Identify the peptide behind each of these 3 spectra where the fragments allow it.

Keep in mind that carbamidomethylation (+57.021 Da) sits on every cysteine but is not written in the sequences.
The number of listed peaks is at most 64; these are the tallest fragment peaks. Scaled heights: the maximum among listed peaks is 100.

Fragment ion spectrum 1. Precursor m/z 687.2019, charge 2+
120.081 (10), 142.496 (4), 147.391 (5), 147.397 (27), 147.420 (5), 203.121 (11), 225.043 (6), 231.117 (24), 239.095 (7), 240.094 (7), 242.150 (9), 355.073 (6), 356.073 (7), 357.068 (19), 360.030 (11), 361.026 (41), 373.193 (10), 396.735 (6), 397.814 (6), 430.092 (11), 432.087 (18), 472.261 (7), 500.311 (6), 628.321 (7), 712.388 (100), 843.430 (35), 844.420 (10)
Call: unknown

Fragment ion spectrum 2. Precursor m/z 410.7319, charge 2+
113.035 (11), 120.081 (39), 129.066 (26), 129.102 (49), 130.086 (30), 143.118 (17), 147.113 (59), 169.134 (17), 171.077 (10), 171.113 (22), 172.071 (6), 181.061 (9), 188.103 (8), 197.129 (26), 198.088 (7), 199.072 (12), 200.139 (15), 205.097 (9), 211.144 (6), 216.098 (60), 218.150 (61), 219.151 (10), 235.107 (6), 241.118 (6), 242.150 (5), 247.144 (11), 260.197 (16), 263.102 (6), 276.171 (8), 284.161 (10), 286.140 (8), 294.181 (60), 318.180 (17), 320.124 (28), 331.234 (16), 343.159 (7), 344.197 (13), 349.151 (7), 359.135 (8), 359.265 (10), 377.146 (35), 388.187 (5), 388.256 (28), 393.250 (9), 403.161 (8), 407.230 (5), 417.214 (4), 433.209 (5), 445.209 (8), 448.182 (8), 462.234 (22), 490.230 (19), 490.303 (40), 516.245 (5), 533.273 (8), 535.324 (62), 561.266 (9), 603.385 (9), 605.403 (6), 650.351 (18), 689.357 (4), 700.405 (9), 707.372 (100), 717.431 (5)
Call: IGDFGLAK (98%)
Theoretical neutral mass: 819.4491 Da; Bonds covered: 7 of 7; Residues the ladder does not order: none
Peak assignments: 120.081 imm. F, 129.102 y1-H2O, 130.086 y1-NH3, 143.118 a2, 147.113 y1, 171.113 b2, 200.139 y2-H2O, 205.097 internal FG, 218.150 y2, 219.151 y2 13C, 235.107 internal DF-CO, 242.150 internal GLA, 263.102 internal DF, 286.140 b3, 318.180 internal FGL, 320.124 internal GDF, 331.234 y3, 377.146 internal GDFG, 388.256 y4, 433.209 b4, 462.234 a5, 490.230 b5, 535.324 y5, 650.351 y6, 689.357 y7-H2O, 707.372 y7

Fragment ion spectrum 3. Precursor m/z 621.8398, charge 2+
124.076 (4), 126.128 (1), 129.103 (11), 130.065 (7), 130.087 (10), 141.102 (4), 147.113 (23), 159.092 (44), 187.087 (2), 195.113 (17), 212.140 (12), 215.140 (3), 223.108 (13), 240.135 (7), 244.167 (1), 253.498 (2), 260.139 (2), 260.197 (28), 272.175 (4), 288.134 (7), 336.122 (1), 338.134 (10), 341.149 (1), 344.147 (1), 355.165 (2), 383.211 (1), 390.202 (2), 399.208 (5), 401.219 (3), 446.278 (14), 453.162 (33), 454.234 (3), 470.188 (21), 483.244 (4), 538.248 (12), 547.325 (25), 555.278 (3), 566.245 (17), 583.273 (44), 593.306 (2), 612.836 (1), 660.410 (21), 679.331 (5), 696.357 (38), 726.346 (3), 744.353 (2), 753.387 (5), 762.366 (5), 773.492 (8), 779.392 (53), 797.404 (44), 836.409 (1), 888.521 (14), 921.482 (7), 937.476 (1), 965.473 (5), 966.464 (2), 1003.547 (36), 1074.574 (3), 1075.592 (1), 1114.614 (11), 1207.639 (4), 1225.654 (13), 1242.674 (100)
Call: ELPEVQTWLK (25%)
Peak assignments: 129.103 y1-H2O, 130.087 y1-NH3, 147.113 y1, 159.092 imm. W, 215.140 a2, 260.197 y2, 383.211 internal TWL-H2O, 401.219 internal TWL, 446.278 y3, 547.325 y4, 555.278 internal PEVQT, 612.836 precursor-H2O++, 679.331 b6-NH3, 696.357 b6, 779.392 b7-H2O, 797.404 b7, 965.473 b8-H2O, 966.464 b8-NH3, 1242.674 precursor

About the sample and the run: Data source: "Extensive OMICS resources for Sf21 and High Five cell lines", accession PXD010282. Species listed for the study: Spodoptera frugiperda and Trichoplusia ni. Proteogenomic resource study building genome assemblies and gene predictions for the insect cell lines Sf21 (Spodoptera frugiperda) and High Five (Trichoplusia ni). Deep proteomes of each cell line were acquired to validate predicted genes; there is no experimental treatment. The peptides result from digestion with trypsin. Note that fragments of known charge are reported as if singly charged.